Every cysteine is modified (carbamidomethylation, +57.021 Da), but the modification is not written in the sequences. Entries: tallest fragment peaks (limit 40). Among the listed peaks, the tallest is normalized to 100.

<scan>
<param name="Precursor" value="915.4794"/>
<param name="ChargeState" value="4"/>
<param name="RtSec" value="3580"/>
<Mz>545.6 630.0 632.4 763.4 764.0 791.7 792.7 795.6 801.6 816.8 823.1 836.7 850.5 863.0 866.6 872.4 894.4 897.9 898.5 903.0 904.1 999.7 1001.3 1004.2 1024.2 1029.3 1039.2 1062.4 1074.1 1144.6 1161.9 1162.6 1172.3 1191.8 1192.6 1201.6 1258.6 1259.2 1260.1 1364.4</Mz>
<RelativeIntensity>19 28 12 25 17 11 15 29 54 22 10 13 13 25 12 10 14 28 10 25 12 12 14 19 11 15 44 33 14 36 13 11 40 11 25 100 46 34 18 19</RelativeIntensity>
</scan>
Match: EKDIVKEGQVLCYIEQLGGQIPVESDVSGEIVK (60%) or anything else (40%)
Measured neutral mass: 3657.888 Da
Fragment ions: 630.0 [y12++]; 632.4 [y6]; 866.6 [b23+++]; 903.0 [b15++]; 1039.2 [b28+++]; 1062.4 [y10]; 1144.6 [b20++]; 1201.6 [b21++]; 1258.6 [y12]

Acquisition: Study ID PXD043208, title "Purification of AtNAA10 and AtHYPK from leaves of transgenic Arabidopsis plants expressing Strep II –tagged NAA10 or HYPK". Source species: Arabidopsis thaliana. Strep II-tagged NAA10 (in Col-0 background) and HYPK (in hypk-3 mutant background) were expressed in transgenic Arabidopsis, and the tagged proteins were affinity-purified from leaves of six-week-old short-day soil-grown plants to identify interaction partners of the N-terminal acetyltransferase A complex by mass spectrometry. Recorded for this sample: material: leaf; time: 6 weeks after germination; medium: soil, short-day; extract: Strep-Tactin XT affinity pull-down eluate. Protease: trypsin. The instrument was Q Exactive HF, and the fragmentation method was CID. Fragment masses are of low resolution, good to about 0.5 m/z.